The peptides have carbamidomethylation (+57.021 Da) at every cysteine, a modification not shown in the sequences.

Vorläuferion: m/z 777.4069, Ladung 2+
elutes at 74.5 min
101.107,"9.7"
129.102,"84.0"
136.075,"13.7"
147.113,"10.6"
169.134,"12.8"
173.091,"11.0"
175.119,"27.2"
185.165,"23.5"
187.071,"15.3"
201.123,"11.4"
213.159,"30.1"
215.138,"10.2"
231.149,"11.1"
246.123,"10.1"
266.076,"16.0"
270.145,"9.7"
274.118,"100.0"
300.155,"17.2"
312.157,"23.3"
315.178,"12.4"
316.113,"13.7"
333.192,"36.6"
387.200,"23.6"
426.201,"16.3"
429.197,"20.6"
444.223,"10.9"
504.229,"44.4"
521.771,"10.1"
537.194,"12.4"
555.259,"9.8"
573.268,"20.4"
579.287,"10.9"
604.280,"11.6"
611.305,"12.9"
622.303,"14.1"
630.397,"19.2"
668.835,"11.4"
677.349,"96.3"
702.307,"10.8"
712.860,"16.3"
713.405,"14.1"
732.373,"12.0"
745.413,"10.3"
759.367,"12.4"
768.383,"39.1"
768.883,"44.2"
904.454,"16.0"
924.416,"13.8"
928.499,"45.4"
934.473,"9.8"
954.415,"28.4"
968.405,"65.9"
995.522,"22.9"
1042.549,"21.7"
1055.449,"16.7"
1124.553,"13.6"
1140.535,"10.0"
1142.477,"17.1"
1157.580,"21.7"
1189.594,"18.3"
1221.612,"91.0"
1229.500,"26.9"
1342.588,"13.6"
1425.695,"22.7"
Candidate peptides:
* KGFPESYDTGAILR (strong)
Modified residues: none
Chemical formula: C70H108N18O22
Theoretical neutral mass: 1552.7886 Da
Error: +6.9 ppm
Share of listed intensity explained: 29%
Precursor neutral mass: 1552.799 Da
Order taken from the database: G2-F3, S6-Y7, T9-L13
Peak annotations:
101.107,"9.7" = a1+
129.102,"84.0" = unknown
136.075,"13.7" = imm. Y
147.113,"10.6" = unknown
169.134,"12.8" = unknown
173.091,"11.0" = unknown
175.119,"27.2" = y1+
185.165,"23.5" = unknown
187.071,"15.3" = unknown
201.123,"11.4" = unknown
213.159,"30.1" = unknown
215.138,"10.2" = unknown
231.149,"11.1" = unknown
246.123,"10.1" = unknown
266.076,"16.0" = unknown
270.145,"9.7" = unknown
274.118,"100.0" = unknown
300.155,"17.2" = unknown
312.157,"23.3" = unknown
315.178,"12.4" = b3-H2O+
316.113,"13.7" = unknown
333.192,"36.6" = b3+
387.200,"23.6" = unknown
426.201,"16.3" = unknown
429.197,"20.6" = unknown
444.223,"10.9" = unknown
504.229,"44.4" = b9-H2O++
521.771,"10.1" = unknown
537.194,"12.4" = unknown
555.259,"9.8" = unknown
573.268,"20.4" = unknown
579.287,"10.9" = unknown
604.280,"11.6" = unknown
611.305,"12.9" = y11++
622.303,"14.1" = unknown
630.397,"19.2" = y6+
668.835,"11.4" = unknown
677.349,"96.3" = unknown
702.307,"10.8" = unknown
712.860,"16.3" = unknown
713.405,"14.1" = unknown
732.373,"12.0" = unknown
745.413,"10.3" = y7+
759.367,"12.4" = unknown
768.383,"39.1" = p-H2O++
768.883,"44.2" = p-NH3++
904.454,"16.0" = unknown
924.416,"13.8" = b8+
928.499,"45.4" = unknown
934.473,"9.8" = unknown
954.415,"28.4" = unknown
968.405,"65.9" = unknown
995.522,"22.9" = y9+
1042.549,"21.7" = unknown
1055.449,"16.7" = unknown
1124.553,"13.6" = y10+
1140.535,"10.0" = unknown
1142.477,"17.1" = unknown
1157.580,"21.7" = unknown
1189.594,"18.3" = unknown
1221.612,"91.0" = y11+
1229.500,"26.9" = unknown
1342.588,"13.6" = unknown
1425.695,"22.7" = y13+

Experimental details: Proteins were digested with trypsin. Instrument: Orbitrap Exploris 480; fragmentation: HCD.